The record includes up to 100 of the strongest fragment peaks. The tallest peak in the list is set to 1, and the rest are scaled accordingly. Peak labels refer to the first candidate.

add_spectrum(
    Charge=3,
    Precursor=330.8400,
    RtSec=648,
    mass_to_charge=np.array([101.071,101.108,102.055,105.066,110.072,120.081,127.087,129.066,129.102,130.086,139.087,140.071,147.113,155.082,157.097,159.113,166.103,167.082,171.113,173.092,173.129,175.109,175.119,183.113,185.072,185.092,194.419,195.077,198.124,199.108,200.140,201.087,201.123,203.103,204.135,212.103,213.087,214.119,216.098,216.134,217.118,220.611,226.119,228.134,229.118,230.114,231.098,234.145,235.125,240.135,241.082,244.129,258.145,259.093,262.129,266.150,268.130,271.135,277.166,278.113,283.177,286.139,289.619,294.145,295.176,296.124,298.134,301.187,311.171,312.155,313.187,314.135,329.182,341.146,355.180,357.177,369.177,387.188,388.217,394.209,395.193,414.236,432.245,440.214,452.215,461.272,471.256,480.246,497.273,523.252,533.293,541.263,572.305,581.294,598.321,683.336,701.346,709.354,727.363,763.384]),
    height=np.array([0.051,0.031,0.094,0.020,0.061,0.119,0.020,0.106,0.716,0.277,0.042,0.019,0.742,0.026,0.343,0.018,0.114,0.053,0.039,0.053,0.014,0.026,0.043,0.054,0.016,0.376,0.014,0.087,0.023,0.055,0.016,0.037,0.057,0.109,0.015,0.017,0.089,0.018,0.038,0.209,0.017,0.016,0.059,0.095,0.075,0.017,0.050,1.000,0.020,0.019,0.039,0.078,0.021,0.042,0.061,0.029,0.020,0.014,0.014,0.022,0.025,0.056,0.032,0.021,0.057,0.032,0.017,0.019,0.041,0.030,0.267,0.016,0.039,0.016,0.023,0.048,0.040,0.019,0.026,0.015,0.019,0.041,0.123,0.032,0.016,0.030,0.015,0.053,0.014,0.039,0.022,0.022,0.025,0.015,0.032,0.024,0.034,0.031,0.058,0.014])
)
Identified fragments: 147.11: y1+ +K; 234.15: y2+ +S; 166.10: y3++ +P; 432.25: y4+ +T; 533.29: y5+ +T; 763.38: y7+ +ET; 129.07: b2+ +AG; 228.13: b3+ +V; 357.18: b4+ +E; 129.10: y1-H2O+; 130.09: y1-NH3+; 216.13: y2-H2O+; 217.12: y2-NH3+; 313.19: y3-H2O+; 157.10: y3-H2O++; 414.24: y4-H2O+; 258.15: y5-H2O++; 440.21: b5-H2O+; 541.26: b6-H2O+; 101.07: a2+; 200.14: a3+; 329.18: a4+; 167.08: int PS-H2O; 171.11: int TP-CO; 175.11: int TT-CO; 185.09: int PS; 199.11: int TP; 201.12: int VE-CO; 203.10: int TT; 213.09: int ET-H2O; 229.12: int VE; 231.10: int ET; 268.13: int GVE-H2O; 286.14: int GVE; 387.19: int GVET; 101.11: imm(K); 102.06: imm(E)
Interpretation: AGVETTTPSK (prob. 99%)
Modified residues: none | Chemical formula: C41H71N11O17 | Calculated mass: 989.5029 Da | Mass error: -4.8 ppm | Backbone bonds with an ion: 8 of 9 | Precursor neutral mass: 989.498 Da | Residues whose order the peaks leave open: A1-G2

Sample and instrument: Source species: Homo sapiens. Sample details: material: blood plasma; clinical group: obesity; extract: undepleted plasma digest. Peptides were produced with trypsin as the protease. Ions fragmented via HCD.